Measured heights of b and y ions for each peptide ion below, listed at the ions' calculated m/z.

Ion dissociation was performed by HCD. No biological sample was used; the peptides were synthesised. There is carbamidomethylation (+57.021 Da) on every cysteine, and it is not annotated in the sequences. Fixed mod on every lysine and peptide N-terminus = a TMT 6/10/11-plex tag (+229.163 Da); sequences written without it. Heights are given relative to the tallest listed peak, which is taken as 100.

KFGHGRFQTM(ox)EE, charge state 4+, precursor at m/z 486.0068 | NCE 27
```
'148.060': 24 <y1+>
'277.103': 3 <y2+>
'310.197': 1 <b4+++>
'381.238': 2 <b6+++>
'396.263': 2 <b3++>
'424.138': 1 <y3+>
'430.261': 2 <b7+++>
'464.792': 2 <b4++>
'472.947': 20 <b8+++>
'506.630': 38 <b9+++>
'555.641': 100 <b10+++>
'598.656': 86 <b11+++>
```

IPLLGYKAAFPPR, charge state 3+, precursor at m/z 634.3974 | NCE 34
```
'175.119': 4 <y1+>
'272.172': 1 <y2+>
'343.254': 54 <b1+>
'369.224': 9 <y3+>
'508.316': 2 <y7++>
'516.293': 2 <y4+>
'553.391': 3 <b3+>
'587.330': 2 <y5+>
'589.848': 2 <y8++>
'618.359': 8 <y9++>
'622.413': 6 <b7++>
'657.931': 4 <b8++>
'658.367': 2 <y6+>
'666.475': 2 <b4+>
'674.901': 7 <y10++>
'693.450': 11 <b9++>
'723.497': 2 <b5+>
'731.443': 2 <y11++>
'766.984': 19 <b10++>
'779.969': 100 <y12++>
```

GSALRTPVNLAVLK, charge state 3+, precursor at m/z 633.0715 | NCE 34
```
'376.276': 100 <y1+>
'489.360': 100 <y2+>
'588.428': 50 <y3+>
'619.875': 50 <b10++>
'655.393': 100 <b11++>
'659.465': 50 <y4+>
'704.927': 50 <b12++>
```

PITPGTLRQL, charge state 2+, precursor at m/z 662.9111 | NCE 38
```
'132.102': 6 <y1+>
'260.160': 6 <y2+>
'416.262': 7 <y3+>
'440.307': 76 <b2+>
'533.335': 87 <b8++>
'541.355': 100 <b3+>
'597.364': 21 <b9++>
'630.393': 13 <y5+>
'695.429': 20 <b5+>
'784.468': 84 <y7+>
'796.477': 48 <b6+>
'885.515': 54 <y8+>
'909.561': 26 <b7+>
'998.599': 20 <y9+>
```

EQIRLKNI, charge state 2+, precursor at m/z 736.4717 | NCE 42
```
'359.213': 100 <b1+>
'487.271': 98 <b2+>
'493.340': 25 <y6++>
'557.369': 38 <y7++>
'600.355': 40 <b3+>
'603.403': 52 <y3+>
'613.903': 27 <b6++>
'670.924': 58 <b7++>
'716.487': 48 <y4+>
'756.457': 38 <b4+>
'869.541': 25 <b5+>
'1113.731': 22 <y7+>
```

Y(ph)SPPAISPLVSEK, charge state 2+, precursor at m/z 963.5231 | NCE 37
```
'376.276': 69 <y1+>
'451.281': 2 <y6++>
'473.200': 100 <b1+>
'505.318': 26 <y2+>
'560.232': 93 <b2+>
'592.350': 79 <y3+>
'635.384': 3 <y10++>
'657.285': 10 <b3+>
'683.911': 33 <y11++>
'691.419': 27 <y4+>
'727.427': 1 <y12++>
'754.337': 4 <b4+>
'804.503': 5 <y5+>
'825.375': 37 <b5+>
'901.556': 70 <y6+>
'938.459': 30 <b6+>
'988.588': 50 <y7+>
'1025.491': 8 <b7+>
'1101.672': 11 <y8+>
'1122.543': 1 <b8+>
'1172.709': 6 <y9+>
'1235.627': 6 <b9+>
'1269.762': 20 <y10+>
'1334.696': 7 <b10+>
'1366.814': 30 <y11+>
'1453.846': 8 <y12+>
'1550.771': 1 <b12+>
```

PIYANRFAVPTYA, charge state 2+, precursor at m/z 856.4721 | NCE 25
```
'451.219': 100 <y4+>
'631.366': 67 <b9++>
'811.948': 67 <b12++>
'1261.725': 67 <b9+>
```

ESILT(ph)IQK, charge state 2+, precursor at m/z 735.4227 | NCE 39
```
'359.213': 67 <b1+>
'376.276': 100 <y1+>
'446.245': 77 <b2+>
'504.334': 54 <y2+>
'559.329': 73 <b3+>
'617.418': 48 <y3+>
'672.413': 45 <b4+>
```

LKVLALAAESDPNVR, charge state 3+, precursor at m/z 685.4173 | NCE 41
```
'175.119': 29 <y1+>
'274.187': 3 <y2+>
'343.254': 6 <b1+>
'350.760': 15 <b2++>
'400.294': 23 <b3++>
'456.836': 34 <b4++>
'485.283': 100 <y4+>
'492.355': 42 <b5++>
'548.897': 21 <b6++>
'584.415': 16 <b7++>
'619.934': 5 <b8++>
'684.455': 2 <b9++>
'687.342': 2 <y6+>
'700.512': 4 <b2+>
'785.484': 3 <b11++>
'799.581': 3 <b3+>
'816.385': 2 <y7+>
'887.422': 3 <y8+>
'912.665': 3 <b4+>
'958.459': 3 <y9+>
'983.702': 3 <b5+>
'1071.543': 2 <y10+>
'1142.580': 3 <y11+>
```

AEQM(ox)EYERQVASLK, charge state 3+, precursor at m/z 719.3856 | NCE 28
```
'301.207': 17 <b1+>
'376.276': 43 <y1+>
'430.250': 33 <b2+>
'489.360': 17 <y2+>
'515.832': 73 <y7++>
'558.308': 7 <b3+>
'576.392': 40 <y3+>
'580.353': 6 <y8++>
'641.800': 45 <b8++>
'647.429': 55 <y4+>
'661.885': 100 <y9++>
'705.344': 21 <b4+>
'705.830': 17 <b9++>
'726.406': 19 <y10++>
'746.497': 22 <y5+>
'755.364': 12 <b10++>
'799.924': 9 <y11++>
'834.398': 31 <b12++>
'863.953': 16 <y12++>
'874.556': 26 <y6+>
'928.475': 17 <y13++>
'1126.492': 12 <b7+>
```

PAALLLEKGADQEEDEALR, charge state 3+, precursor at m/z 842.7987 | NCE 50
```
'175.119': 100 <y1+>
'288.203': 9 <y2+>
'327.223': 3 <b1+>
'359.240': 31 <y3+>
'398.260': 71 <b2+>
'469.297': 94 <b3+>
'488.283': 54 <y4+>
'582.381': 62 <b4+>
'603.310': 13 <y5+>
'647.929': 2 <b8++>
'676.439': 3 <b9++>
'695.465': 35 <b5+>
'732.352': 9 <y6+>
'769.471': 4 <b11++>
'808.549': 9 <b6+>
'861.395': 3 <y7+>
'937.592': 5 <b7+>
'989.453': 15 <y8+>
'1232.539': 5 <y11+>
```

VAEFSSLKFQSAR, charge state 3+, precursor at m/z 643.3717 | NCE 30
```
'175.119': 48 <y1+>
'329.239': 33 <b1+>
'333.188': 9 <y3+>
'400.276': 12 <b2+>
'461.247': 6 <y4+>
'483.290': 6 <y6++>
'529.318': 33 <b3+>
'539.832': 6 <y7++>
'583.348': 9 <y8++>
'608.315': 12 <y5+>
'626.864': 6 <y9++>
'660.900': 70 <b8++>
'676.387': 12 <b4+>
'700.398': 52 <y10++>
'734.434': 30 <b9++>
'763.419': 9 <b5+>
'764.920': 24 <y11++>
'798.464': 45 <b10++>
'800.438': 100 <y12++>
'841.980': 27 <b11++>
'877.498': 64 <b12++>
'963.535': 3 <b7+>
'965.573': 6 <y6+>
```

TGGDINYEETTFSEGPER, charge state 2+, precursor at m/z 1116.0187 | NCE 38
```
'175.119': 30 <y1+>
'304.162': 1 <y2+>
'331.218': 20 <b1+>
'388.239': 8 <b2+>
'401.214': 8 <y3+>
'445.261': 6 <b3+>
'458.236': 72 <y4+>
'560.288': 100 <b4+>
'587.278': 6 <y5+>
'674.310': 10 <y6+>
'787.415': 30 <b6+>
'821.379': 7 <y7+>
'950.478': 12 <b7+>
'1023.474': 14 <y9+>
'1079.521': 14 <b8+>
'1152.517': 10 <y10+>
'1208.563': 9 <b9+>
'1281.559': 5 <y11+>
'1309.611': 3 <b10+>
'1410.659': 2 <b11+>
'1444.623': 5 <y12+>
'1557.727': 2 <b12+>
'1558.666': 5 <y13+>
'1671.750': 7 <y14+>
'1773.802': 1 <b14+>
'1900.820': 1 <y17+>
```

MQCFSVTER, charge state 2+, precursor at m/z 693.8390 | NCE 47
```
'175.119': 100 <y1+>
'304.162': 13 <y2+>
'361.211': 48 <b1+>
'405.209': 8 <y3+>
'489.269': 63 <b2+>
'504.278': 5 <y4+>
'591.310': 6 <y5+>
'649.300': 50 <b3+>
'738.378': 5 <y6+>
'796.368': 21 <b4+>
'883.400': 18 <b5+>
'898.409': 4 <y7+>
'982.469': 2 <b6+>
'1026.467': 2 <y8+>
```